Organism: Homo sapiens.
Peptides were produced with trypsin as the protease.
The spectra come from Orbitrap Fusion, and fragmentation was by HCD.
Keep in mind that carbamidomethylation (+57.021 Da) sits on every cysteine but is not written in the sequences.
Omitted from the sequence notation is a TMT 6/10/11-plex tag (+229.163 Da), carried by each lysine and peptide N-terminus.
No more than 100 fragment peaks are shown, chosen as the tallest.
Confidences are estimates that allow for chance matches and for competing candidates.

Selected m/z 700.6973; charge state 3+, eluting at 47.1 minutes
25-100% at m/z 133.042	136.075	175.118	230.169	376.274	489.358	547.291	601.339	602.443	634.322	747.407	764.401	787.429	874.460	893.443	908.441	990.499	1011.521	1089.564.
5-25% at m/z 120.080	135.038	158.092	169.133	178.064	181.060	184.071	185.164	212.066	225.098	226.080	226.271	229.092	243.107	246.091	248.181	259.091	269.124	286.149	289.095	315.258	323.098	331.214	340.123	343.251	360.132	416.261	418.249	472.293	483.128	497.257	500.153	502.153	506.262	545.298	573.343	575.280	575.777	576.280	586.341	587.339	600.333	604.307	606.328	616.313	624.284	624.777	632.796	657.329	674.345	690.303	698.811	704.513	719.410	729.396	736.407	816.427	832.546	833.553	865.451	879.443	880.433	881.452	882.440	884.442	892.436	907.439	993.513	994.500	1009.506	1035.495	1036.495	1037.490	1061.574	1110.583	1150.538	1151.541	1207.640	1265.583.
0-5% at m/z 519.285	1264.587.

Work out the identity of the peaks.
175.118 y1 +R, 416.261 y3 +LQ, 545.298 y4 +E, 674.345 y5 +E, 787.429 y6 +L, 874.460 y7 +S, 1011.521 y8 +H, 506.262 y8(2+), 1110.583 y9 +V, 1207.640 y10 +P, 343.251 b1 +I, 472.293 b2 +E, 601.339 b3 +E, 764.401 b4 +Y, 893.443 b5 +E, 990.499 b6 +P, 1089.564 b7 +V, 657.329 b9(2+) +HS, 158.092 y1-17, 286.149 y2-17, 993.513 y8-18, 994.500 y8-17, 497.257 y8-18(2+), 315.258 a1, 573.343 a3, 736.407 a4, 865.451 a5, 1061.574 a7, 136.075 immonium Y, 230.169 tag ion

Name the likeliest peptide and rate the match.
IEEYEPVHSLEELQR
Assignment confidence: 99%

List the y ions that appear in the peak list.
y1, y3, y4, y5, y6, y7, y8, y9 and y10.